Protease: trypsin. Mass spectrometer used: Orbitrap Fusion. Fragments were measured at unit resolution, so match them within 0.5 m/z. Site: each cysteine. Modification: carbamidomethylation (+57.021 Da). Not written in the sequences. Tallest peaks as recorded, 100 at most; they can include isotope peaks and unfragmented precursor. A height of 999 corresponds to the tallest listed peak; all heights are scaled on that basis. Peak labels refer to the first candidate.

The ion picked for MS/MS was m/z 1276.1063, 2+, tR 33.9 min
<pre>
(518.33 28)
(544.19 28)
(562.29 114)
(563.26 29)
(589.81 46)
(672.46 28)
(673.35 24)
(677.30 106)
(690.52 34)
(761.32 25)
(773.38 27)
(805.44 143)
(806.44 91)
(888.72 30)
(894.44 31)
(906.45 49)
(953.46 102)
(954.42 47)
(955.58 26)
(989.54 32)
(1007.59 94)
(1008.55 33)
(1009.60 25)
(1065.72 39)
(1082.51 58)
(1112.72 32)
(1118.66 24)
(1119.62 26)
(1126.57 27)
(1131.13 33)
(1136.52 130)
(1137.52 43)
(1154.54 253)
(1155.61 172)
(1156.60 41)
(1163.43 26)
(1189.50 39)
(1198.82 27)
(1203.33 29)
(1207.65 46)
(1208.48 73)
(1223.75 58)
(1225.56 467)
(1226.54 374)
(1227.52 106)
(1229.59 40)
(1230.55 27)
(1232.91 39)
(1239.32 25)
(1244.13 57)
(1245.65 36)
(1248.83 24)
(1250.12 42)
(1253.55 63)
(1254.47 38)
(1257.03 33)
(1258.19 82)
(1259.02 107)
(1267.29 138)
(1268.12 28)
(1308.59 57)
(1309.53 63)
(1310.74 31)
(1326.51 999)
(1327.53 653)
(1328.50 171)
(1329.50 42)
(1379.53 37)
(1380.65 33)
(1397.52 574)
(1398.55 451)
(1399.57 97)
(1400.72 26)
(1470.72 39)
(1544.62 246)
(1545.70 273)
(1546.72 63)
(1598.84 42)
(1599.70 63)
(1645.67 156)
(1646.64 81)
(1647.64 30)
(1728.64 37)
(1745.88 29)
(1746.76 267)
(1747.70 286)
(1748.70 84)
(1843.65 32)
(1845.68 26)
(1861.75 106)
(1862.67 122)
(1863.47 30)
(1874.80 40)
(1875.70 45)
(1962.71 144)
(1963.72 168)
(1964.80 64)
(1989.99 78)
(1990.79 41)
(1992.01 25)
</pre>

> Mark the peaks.
562.29  y(5)
677.30  y(6)
953.46  y(8)
1082.51  y(9)
1229.59  y(10)
1326.51  y(11)
1397.52  y(12)
1544.62  y(13)
1645.67  y(14)
1746.76  y(15)
1861.75  y(16)
1962.71  y(17)
518.33  b(4)
805.44  b(7)
906.45  b(8)
1007.59  b(9)
1154.54  b(10)
1225.56  b(11)
1598.84  b(14)
1745.88  b(15)
1874.80  b(16)
1989.99  b(17)
544.19  y(5)-H2O
1308.59  y(11)-H2O
1309.53  y(11)-NH3
1379.53  y(12)-H2O
1728.64  y(15)-H2O
1843.65  y(16)-H2O
672.46  b(6)-H2O
989.54  b(9)-H2O
1136.52  b(10)-H2O
1207.65  b(11)-H2O
1208.48  b(11)-NH3
1126.57  a(10)
1267.29  prec-H2O(2+)
563.26  y(5) iso1
806.44  b(7) iso1
954.42  y(8) iso1
1008.55  b(9) iso1
1155.61  b(10) iso1
1226.54  b(11) iso1
1230.55  y(10) iso1
1327.53  y(11) iso1
1380.65  y(12)-H2O iso1
1398.55  y(12) iso1
1545.70  y(13) iso1
1646.64  y(14) iso1
1747.70  y(15) iso1
1862.67  y(16) iso1
1875.70  b(16) iso1
1963.72  y(17) iso1

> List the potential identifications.
KYIIATDTTFAPFEFEDESGNR, high

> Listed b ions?
b4, b7, b8, b9, b10, b11, b14, b15, b16 and b17.

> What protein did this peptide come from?
Glutamine ABC transporter substrate-binding protein (B2M23_07330, A0AAC9QTI4), residues 37 to 58.

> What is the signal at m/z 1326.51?
m/z 1326.51, ion y(11), the last 11 residues (PFEFEDESGNR), charge 1+.